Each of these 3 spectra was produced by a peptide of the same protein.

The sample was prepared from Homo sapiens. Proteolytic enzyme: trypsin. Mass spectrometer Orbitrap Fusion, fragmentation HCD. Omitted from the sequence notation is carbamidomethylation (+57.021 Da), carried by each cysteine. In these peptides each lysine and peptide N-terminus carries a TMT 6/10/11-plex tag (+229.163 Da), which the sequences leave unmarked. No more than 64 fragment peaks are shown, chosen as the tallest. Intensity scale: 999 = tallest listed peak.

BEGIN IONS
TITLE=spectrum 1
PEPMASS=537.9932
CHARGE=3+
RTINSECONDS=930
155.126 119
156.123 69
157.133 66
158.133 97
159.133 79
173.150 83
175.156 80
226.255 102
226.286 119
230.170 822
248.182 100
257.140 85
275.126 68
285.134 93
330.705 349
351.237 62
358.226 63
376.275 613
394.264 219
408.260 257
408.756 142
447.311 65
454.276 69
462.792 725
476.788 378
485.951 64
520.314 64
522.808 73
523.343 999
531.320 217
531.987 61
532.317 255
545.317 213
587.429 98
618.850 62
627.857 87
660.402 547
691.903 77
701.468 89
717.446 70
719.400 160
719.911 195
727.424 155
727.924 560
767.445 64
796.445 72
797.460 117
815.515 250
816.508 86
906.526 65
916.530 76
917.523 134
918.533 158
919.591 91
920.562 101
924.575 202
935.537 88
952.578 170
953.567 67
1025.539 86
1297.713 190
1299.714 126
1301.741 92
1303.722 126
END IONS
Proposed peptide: KNNHHFK
Posterior probability: 99%
Assignments: 230.170 [intact tag] | 257.140 [internal HF-CO] | 275.126 [internal HH] | 285.134 [internal HF] | 330.705 [y3^2] | 351.237 [b2^2] | 376.275 [y1] | 408.260 [b3^2] | 476.788 [b4^2] | 523.343 [y2] | 531.987 [prec-H2O^3] | 532.317 [prec-NH3^3] | 545.317 [b5^2] | 587.429 [b1] | 618.850 [b6^2] | 660.402 [y3] | 701.468 [b2] | 797.460 [y4] | 815.515 [b3] | 924.575 [a4] | 935.537 [b4-NH3] | 952.578 [b4] | 1025.539 [y6]

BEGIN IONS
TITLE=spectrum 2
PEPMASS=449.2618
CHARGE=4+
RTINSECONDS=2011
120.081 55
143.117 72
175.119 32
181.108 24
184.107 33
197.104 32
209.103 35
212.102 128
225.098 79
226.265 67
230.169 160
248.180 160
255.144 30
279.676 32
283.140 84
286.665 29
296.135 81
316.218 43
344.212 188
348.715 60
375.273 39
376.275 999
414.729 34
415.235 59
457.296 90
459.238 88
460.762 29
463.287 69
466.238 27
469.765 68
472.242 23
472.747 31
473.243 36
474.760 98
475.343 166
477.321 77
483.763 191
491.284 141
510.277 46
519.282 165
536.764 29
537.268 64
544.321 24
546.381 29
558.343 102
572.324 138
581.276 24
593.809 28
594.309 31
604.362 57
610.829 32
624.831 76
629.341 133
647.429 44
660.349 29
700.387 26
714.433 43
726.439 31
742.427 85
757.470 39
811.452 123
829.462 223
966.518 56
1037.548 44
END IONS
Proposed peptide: NLDGISHAPNAVK
Posterior probability: 99%
Assignments: 181.108 [internal HA-CO] | 184.107 [internal PN-CO] | 197.104 [internal SH-CO] | 209.103 [internal HA] | 212.102 [internal PN] | 225.098 [internal SH] | 230.169 [intact tag] | 283.140 [internal APN] | 296.135 [internal SHA] | 316.218 [a1] | 344.212 [b1] | 376.275 [y1] | 457.296 [b2] | 474.760 [b7-H2O^2] | 475.343 [y2] | 483.763 [b7^2] | 510.277 [b8-H2O^2] | 519.282 [b8^2] | 544.321 [a3] | 546.381 [y3] | 572.324 [b3] | 624.831 [b10^2] | 629.341 [b4] | 660.349 [b11^2] | 714.433 [a5] | 742.427 [b5] | 757.470 [y5] | 811.452 [b6-H2O] | 829.462 [b6] | 966.518 [b7] | 1037.548 [b8]

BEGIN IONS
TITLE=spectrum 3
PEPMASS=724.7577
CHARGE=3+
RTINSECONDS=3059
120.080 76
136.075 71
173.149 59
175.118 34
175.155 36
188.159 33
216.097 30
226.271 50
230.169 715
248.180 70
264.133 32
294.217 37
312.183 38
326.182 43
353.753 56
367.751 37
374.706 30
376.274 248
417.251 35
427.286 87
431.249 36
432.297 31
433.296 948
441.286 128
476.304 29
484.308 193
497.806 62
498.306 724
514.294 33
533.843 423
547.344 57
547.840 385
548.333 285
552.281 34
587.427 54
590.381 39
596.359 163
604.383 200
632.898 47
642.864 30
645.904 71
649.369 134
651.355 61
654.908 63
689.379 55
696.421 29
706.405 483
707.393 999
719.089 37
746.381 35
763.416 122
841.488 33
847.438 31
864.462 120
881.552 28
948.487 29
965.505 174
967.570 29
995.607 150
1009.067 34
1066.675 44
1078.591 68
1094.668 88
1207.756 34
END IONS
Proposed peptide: KFFNVLTTNTDGK
Posterior probability: 99%
Assignments: 120.080 [immonium F] | 216.097 [internal TN] | 230.169 [intact tag] | 294.217 [b1^2] | 367.751 [b2^2] | 376.274 [y1] | 433.296 [y2] | 441.286 [b3^2] | 498.306 [b4^2] | 547.840 [b5^2] | 587.427 [b1] | 604.383 [b6^2] | 645.904 [b7-H2O^2] | 649.369 [y4] | 654.908 [b7^2] | 696.421 [b8-H2O^2] | 719.089 [prec-NH3^3] | 746.381 [y5-NH3] | 763.416 [y5] | 847.438 [y6-NH3] | 864.462 [y6] | 948.487 [y7-NH3] | 965.505 [y7] | 995.607 [b4] | 1066.675 [a5] | 1078.591 [y8] | 1094.668 [b5] | 1207.756 [b6]

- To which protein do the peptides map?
  Gamma-glutamyl hydrolase (GGH, Q92820).

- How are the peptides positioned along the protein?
  KFFNVLTTNTDGK (212-224), NLDGISHAPNAVK (254-266), KNNHHFK (281-287).

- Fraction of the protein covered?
  That is 33 of 318 residues, so 10%.